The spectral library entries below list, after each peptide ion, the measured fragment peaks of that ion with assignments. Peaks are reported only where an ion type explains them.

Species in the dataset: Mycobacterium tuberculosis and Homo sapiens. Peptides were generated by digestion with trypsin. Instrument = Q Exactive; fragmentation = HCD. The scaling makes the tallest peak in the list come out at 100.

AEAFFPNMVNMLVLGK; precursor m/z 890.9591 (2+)
(102.05 10) <imm E>
(120.08 100) <imm F>
(129.10 28) <y1-18>
(147.11 13) <y1>
(171.11 13) <LG internal>
(173.09 18) <a2>
(191.12 16) <AF-28 internal>
(201.09 67) <b2>
(204.13 12) <y2>
(212.10 15) <PN internal>
(219.11 24) <AF internal>
(270.18 12) <VLG internal>
(272.12 76) <b3>
(317.22 15) <y3>
(343.14 20) <PNM internal>
(348.15 16) <EAF internal>
(366.18 10) <AFF internal>
(391.19 13) <a4>
(416.28 10) <y4>
(419.19 19) <b4>
(442.21 17) <PNMV internal>
(687.29 13) <PNMVNM internal>
(774.45 11) <y7>
(873.51 12) <y8>
(1215.65 58) <y11>
(1362.72 11) <y12>
Reliability: confident